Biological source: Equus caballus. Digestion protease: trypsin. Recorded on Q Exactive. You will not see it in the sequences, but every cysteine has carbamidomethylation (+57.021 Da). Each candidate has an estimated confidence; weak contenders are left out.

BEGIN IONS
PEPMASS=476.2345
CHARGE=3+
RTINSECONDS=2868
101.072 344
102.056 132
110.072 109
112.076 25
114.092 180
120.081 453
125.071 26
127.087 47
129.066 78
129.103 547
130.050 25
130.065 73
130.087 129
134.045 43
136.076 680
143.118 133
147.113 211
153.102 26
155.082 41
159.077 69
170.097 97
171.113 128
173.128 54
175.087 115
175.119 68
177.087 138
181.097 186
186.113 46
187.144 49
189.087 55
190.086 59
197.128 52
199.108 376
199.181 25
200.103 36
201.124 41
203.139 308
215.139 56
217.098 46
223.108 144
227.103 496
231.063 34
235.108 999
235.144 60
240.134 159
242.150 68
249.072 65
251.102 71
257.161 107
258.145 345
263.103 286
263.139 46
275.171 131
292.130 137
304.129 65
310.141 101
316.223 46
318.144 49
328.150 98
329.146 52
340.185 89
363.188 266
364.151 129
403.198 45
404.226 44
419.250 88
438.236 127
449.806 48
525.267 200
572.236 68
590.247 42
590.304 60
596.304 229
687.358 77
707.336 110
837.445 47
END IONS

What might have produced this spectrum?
{"DFTPELQASYQK": "99%"}

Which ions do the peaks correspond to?
y1 (147.113); y2 (275.171); y3 (438.236); y4 (525.267); y4++ (263.139); y5 (596.304); y7 (837.445); b2 (263.103); b3 (364.151); b5 (590.247); y1-H2O (129.103); y1-NH3 (130.087); y2-H2O (257.161); y2-NH3 (258.145); y6-NH3 (707.336); b5-H2O (572.236); a2 (235.108); internal-AS (159.077); internal-TP-CO (171.113); internal-TP-H2O (181.097); internal-TP (199.108); internal-QA (200.103); internal-SY-CO (223.108); internal-PE (227.103); internal-LQ (242.150); internal-SY (251.102); internal-YQ (292.130); internal-TPE-H2O (310.141); internal-TPE (328.150); internal-PEL (340.185); immonium Q (101.072); immonium E (102.056); immonium F (120.081); immonium Y (136.076)